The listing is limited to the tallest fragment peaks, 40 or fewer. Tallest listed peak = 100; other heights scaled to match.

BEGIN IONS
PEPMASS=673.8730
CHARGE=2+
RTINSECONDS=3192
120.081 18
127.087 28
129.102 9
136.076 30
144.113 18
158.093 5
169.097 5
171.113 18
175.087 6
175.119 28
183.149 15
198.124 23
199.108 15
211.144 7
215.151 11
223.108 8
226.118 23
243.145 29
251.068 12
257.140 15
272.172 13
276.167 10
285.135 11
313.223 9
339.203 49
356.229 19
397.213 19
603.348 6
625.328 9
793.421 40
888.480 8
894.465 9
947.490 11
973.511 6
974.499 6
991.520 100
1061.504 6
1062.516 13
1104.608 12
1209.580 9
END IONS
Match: K[Carbamyl]ALPTPASVTYR (0.80); else [Carbamyl]-KALPTPASVTYR (0.10); else other (0.10)
Taxon: Salpingoeca rosetta
Assignments for the first candidate:
immonium Y 136.076
a1 144.113
y1-NH3 158.093
internal PA 169.097
internal PT-CO 171.113
y1 175.119
internal LP-CO 183.149
internal PT 199.108
internal LP 211.144
a2 215.151
b2-NH3 226.118
b2 243.145
b3-NH3 339.203
b3 356.229
y7²⁺ 397.213
y5 625.328
y7 793.421
y8 894.465
y9-H2O 973.511
y9-NH3 974.499
y9 991.520
y10 1104.608

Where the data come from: Peptides were generated by digestion with trypsin.